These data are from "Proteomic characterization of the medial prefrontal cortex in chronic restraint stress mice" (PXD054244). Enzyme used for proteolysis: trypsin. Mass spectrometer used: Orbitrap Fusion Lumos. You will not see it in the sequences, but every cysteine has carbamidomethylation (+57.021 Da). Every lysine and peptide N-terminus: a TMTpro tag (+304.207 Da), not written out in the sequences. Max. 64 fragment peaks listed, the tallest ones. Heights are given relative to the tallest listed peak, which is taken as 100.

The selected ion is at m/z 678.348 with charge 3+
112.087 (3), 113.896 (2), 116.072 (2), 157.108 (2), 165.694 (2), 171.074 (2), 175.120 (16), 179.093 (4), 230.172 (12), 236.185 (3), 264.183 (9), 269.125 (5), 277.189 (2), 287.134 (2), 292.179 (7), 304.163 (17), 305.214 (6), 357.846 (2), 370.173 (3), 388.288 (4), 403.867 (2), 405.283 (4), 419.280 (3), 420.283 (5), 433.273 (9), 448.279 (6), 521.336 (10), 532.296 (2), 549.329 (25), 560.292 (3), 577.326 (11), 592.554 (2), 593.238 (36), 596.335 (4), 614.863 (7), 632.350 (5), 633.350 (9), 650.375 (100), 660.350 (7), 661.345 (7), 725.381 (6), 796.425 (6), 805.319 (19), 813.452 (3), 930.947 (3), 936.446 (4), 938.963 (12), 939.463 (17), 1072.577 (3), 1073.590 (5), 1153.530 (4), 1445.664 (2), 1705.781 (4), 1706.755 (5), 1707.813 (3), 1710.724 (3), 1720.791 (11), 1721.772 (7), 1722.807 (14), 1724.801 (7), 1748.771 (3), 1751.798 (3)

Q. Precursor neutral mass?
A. Subtract 1.00728 from the m/z and multiply the result by 3: 2032.022 Da.

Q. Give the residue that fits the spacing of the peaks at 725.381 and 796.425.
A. With a residue mass of 71.037, alanine (A) matches the gap of 71.044.

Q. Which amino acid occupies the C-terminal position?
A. Arginine, i.e. R.

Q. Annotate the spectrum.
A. {"175.12": "y1", "304.16": "y2", "593.24": "y4", "805.32": "y6", "433.27": "b1", "596.34": "b2", "725.38": "b3", "796.43": "b4", "614.86": "b5²⁺", "157.11": "y1-H2O", "287.13": "y2-NH3", "405.28": "a1", "112.09": "R-NH3 immonium", "305.21": "tag ion"}

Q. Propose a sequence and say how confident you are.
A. QYEAKPDCEER
Confidence: near certain, 99%

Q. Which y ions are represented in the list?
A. y1, y2, y4 and y6.

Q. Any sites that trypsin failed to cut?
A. Missed cleavages: none.

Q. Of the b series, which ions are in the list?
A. b1, b2, b3, b4 and b5.